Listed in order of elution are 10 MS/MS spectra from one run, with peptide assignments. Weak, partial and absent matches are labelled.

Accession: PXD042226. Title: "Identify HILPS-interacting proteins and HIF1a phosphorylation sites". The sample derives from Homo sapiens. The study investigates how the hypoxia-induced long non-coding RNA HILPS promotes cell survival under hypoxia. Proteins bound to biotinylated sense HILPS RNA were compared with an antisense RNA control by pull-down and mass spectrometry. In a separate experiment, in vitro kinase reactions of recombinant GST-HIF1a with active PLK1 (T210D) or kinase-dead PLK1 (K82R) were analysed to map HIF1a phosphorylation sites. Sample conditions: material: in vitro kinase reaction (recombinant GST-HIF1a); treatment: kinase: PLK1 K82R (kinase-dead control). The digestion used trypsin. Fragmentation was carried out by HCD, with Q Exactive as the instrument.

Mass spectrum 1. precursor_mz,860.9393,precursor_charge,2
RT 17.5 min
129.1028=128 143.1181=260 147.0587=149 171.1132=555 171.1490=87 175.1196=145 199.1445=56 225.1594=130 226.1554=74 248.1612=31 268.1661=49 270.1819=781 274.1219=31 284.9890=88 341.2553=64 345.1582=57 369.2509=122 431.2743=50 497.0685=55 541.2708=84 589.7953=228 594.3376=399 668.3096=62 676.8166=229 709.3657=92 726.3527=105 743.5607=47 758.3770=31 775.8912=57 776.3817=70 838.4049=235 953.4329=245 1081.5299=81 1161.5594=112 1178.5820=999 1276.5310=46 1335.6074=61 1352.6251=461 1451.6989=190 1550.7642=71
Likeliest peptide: AVVVC(+71.04)PKDEDYKQR, probable
Precursor neutral mass: 1719.864 Da
Order not fixed by the main ion series: A1-V2, K12-Q13
Peak labels: y1 +R 175.1196, y3 +KQ 431.2743, y4 +Y 594.3376, y5 +D 709.3657, y6 +E 838.4049, y7 +D 953.4329, y8 +K 1081.5299, y8^2 541.2708, y9 +P 1178.5820, y9^2 589.7953, y10 +C(+71.04) 1352.6251, y10^2 676.8166, y11 +V 1451.6989, y11^2 726.3527, y12 +V 1550.7642, y12^2 775.8912, b2 +AV 171.1132, b3 +V 270.1819, b4 +V 369.2509, y9-17 1161.5594, y10-17 1335.6074, y10-17^2 668.3096, a2 143.1181, a4 341.2553, int(VV-28) 171.1490, int(VV) 199.1445, int(PK) 226.1554, int(VC(+71.04)) 274.1219

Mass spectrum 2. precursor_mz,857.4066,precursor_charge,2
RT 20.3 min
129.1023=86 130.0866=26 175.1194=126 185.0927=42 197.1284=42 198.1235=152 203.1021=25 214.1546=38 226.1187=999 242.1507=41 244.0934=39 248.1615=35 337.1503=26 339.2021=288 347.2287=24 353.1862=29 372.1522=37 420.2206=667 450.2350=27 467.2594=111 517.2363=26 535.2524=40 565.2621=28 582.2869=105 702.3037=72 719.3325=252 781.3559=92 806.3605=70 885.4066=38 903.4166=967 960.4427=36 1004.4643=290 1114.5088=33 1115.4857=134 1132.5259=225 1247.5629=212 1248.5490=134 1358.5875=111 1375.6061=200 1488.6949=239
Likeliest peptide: PQIQDQTPSPSDGSTR, confident
Precursor neutral mass: 1712.799 Da
Order not fixed by the main ion series: P1-Q2, P10-S11, G13-T15
Peak labels: y1 +R 175.1194, y4 +GST 420.2206, y5 +D 535.2524, y7 +PS 719.3325, y8 +S 806.3605, y9 +P 903.4166, y10 +T 1004.4643, y11 +Q 1132.5259, y12 +D 1247.5629, y13 +Q 1375.6061, y14 +I 1488.6949, b2 +PQ 226.1187, b3 +I 339.2021, b4 +Q 467.2594, b5 +D 582.2869, y5-18 517.2363, y7-17 702.3037, y9-18 885.4066, y11-18 1114.5088, y11-17 1115.4857, y13-17 1358.5875, b4-17 450.2350, b5-17 565.2621, a2 198.1235, int(PS) 185.0927, int(QI-28) 214.1546, int(QI) 242.1507, int(QD) 244.0934, int(QDQ) 372.1522

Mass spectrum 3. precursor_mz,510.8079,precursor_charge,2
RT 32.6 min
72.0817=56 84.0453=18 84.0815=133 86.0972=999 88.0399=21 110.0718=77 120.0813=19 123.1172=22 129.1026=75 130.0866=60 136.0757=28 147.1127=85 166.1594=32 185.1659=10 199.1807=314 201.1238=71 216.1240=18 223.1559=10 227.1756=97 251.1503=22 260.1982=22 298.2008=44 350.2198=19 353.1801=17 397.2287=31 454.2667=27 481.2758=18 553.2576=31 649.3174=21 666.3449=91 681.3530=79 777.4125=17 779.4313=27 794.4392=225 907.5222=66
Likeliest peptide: IIIAEVVNK with a sodium ion in place of a proton (+21.982 Da); the site is not settled, probable
Precursor neutral mass: 1019.601 Da
Peak labels: y1 +K 147.1127, y6 681.3530, y7 +I 794.4392, y8 +I 907.5222, y8^2 454.2667, b2 +II 227.1756, y1-18 129.1026, y1-17 130.0866, y7-17 777.4125, a2 199.1807, immonium V 72.0817, immonium K-17 84.0815, immonium L/I 86.0972

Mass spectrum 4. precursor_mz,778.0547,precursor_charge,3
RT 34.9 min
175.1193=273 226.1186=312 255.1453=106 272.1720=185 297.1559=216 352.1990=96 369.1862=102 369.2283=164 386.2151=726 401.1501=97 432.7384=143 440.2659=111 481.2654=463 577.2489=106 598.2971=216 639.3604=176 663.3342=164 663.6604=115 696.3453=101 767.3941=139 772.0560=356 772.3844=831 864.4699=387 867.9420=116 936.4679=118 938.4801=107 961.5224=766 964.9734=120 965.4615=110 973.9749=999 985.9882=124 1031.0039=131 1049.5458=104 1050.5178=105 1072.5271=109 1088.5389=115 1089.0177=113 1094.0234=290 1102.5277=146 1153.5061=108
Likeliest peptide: KSESEVEEAAAIIAQRPDNPR + a sodium ion in place of a proton (+21.982 Da) (site open), possible
Precursor neutral mass: 2331.142 Da
Peak labels: y1 +R 175.1193, y2 +P 272.1720, y3 +N 386.2151, y5 +PD 598.2971, y20^2 1102.5277, b11 1153.5061, b11^2 577.2489, b16^2 867.9420, b18^2 +PD 973.9749, b19^2 +N 1031.0039, y2-17 255.1453, y3-17 369.1862, y8-17 936.4679, y9-17 1049.5458, y19-17^2 1050.5178, y20-17^2 1094.0234, b18-18^2 964.9734, b18-17^2 965.4615, precursor-18^3 772.0560, precursor-17^3 772.3844

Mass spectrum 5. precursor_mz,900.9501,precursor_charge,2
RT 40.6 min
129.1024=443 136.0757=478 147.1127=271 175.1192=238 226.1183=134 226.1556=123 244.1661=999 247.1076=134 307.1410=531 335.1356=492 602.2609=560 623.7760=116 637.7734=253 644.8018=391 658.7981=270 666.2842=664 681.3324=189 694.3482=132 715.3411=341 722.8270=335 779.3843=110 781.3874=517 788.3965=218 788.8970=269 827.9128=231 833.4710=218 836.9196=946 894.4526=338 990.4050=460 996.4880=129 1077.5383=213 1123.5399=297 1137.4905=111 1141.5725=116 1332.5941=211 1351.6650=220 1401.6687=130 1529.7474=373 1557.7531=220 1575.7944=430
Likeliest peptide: GAPPSSNIEDFHGLLPK and a sodium ion in place of a proton (+21.982 Da), position not fixed by the fragments, probable
Precursor neutral mass: 1799.886 Da
Peak labels: y1 +K 147.1127, y2 +P 244.1661, y9 1077.5383, y14 1575.7944, y14^2 788.3965, y15^2 +P 836.9196, b3 +GAP 226.1183, b10 990.4050, b11 +F 1137.4905, b12^2 +H 637.7734, b13^2 +G 666.2842, b14^2 +L 722.8270, b15 +L 1557.7531, b15^2 779.3843, y1-18 129.1024, y2-18 226.1556, y15-18^2 827.9128, a15 1529.7474, y14^2 M+1 788.8970

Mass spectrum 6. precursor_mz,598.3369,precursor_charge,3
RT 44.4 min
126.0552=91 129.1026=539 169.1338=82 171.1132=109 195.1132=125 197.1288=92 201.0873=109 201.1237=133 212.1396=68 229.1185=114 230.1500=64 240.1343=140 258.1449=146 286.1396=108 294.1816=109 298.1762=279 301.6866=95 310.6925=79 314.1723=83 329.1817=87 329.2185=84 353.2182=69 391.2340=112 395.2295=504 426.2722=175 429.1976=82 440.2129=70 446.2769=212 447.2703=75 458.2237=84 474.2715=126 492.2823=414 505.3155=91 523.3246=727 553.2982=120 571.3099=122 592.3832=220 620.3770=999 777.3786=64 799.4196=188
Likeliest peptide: no reliable match
Precursor neutral mass: 1791.989 Da

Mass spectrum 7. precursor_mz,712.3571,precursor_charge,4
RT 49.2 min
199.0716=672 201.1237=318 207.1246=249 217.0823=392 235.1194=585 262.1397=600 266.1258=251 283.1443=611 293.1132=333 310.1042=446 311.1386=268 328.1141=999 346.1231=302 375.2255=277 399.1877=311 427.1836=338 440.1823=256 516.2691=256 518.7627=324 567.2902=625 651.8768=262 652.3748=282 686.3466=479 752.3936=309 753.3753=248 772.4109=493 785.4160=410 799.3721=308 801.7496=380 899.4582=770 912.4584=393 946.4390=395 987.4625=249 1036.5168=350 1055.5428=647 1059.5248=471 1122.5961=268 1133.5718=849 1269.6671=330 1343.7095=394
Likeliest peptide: ESEVFYELAH(+57.02)QLPLPHNVSSHLDK, unlikely; or ESEVFYE(+57.02)LAHQLPLPHNVSSHLDK, unlikely
The peaks do not settle the modification site.
Precursor neutral mass: 2845.399 Da
Peak labels, taking the likeliest candidate: y2 +DK 262.1397, y3 +L 375.2255, y6 +SSH 686.3466, y7 +V 785.4160, y8 +N 899.4582, y9 +H 1036.5168, y9^2 518.7627, y10 +P 1133.5718, y10^2 567.2902, y12 +PL 1343.7095, y19^3 752.3936, b2 +ES 217.0823, b3 +E 346.1231, b2-18 199.0716, b3-18 328.1141, b4-18 427.1836, int(PH-28) 207.1246, int(PH) 235.1194, int(AH(+57.02)) 266.1258, int(FY-28) 283.1443, int(YE) 293.1132, int(FY) 311.1386, int(FYE) 440.1823

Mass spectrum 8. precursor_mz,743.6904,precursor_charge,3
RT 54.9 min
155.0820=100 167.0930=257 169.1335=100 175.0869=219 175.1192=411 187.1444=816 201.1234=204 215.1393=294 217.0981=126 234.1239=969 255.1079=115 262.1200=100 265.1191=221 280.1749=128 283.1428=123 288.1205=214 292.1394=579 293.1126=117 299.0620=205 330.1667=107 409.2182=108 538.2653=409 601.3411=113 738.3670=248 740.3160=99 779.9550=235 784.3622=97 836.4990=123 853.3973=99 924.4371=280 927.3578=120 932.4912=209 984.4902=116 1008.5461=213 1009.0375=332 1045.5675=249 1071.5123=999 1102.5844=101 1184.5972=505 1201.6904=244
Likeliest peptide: NFYELSPH(+57.02)IFALSDEAYR, likely
Precursor neutral mass: 2228.049 Da
Peak labels: y1 +R 175.1192, y3 +AY 409.2182, y4 +E 538.2653, y6 +SD 740.3160, y7 +L 853.3973, y8 +A 924.4371, y9 +F 1071.5123, y10 +I 1184.5972, y12^2 +PH(+57.02) 738.3670, y16^2 984.4902, b2 +NF 262.1200, a2 234.1239, int(LS) 201.1234, int(YE-28) 265.1191, int(PH(+57.02)) 292.1394, int(YE) 293.1126, int(ELS) 330.1667

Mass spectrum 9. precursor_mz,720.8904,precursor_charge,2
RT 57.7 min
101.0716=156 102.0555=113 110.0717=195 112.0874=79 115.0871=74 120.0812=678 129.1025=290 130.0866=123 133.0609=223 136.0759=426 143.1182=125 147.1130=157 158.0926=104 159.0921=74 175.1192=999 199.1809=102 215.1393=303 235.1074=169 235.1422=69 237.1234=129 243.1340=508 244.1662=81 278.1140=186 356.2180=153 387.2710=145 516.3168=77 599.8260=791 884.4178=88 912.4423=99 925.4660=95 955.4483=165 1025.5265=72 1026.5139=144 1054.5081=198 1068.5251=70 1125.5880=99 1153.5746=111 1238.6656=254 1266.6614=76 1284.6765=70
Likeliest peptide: LELLAAYEEVIR with a sodium ion in place of a proton (+21.982 Da); the site is not settled, probable
Precursor neutral mass: 1439.766 Da
Peak labels: y1 +R 175.1192, y3 +VI 387.2710, y4 +E 516.3168, y10^2 599.8260, b2 +LE 243.1340, b3 +L 356.2180, b8 925.4660, b9 +E 1054.5081, b10 +V 1153.5746, b11 +I 1266.6614, y1-17 158.0926, y7-17 884.4178, y8-17 955.4483, y9-17 1068.5251, a2 215.1393, a9 1026.5139, a10 1125.5880, a11 1238.6656, int(AY) 235.1074, immonium E 102.0555, immonium R-17 112.0874, immonium Y 136.0759

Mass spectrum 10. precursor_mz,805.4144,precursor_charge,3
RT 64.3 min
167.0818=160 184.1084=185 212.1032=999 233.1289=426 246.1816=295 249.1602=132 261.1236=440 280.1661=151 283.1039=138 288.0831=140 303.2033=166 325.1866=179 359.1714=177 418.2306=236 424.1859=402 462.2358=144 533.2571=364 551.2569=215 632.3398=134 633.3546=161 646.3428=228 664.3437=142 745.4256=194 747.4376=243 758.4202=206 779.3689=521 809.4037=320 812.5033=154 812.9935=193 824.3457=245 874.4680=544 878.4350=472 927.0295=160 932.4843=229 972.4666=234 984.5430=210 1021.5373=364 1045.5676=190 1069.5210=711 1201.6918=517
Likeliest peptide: (+57.02)-KFELGLEFPNLPYYIDGDVK, possible; or K(+57.02)FELGLEFPNLPYYIDGDVK, unlikely; or KFE(+57.02)LGLEFPNLPYYIDGDVK, unlikely
The peaks do not settle the modification site.
Precursor neutral mass: 2413.221 Da
Peak labels, taking the likeliest candidate: y2 +VK 246.1816, y4 +GD 418.2306, y5 +D 533.2571, y6 +I 646.3428, y7 +Y 809.4037, y8 +Y 972.4666, y9 +P 1069.5210, b3 +(+57.02)-KFE 462.2358, b5 +LG 632.3398, b6 +L 745.4256, b7 +E 874.4680, b8 +F 1021.5373, b15-18^2 932.4843, int(DGD) 288.0831, int(PNL) 325.1866, int(FPN) 359.1714, int(PYY) 424.1859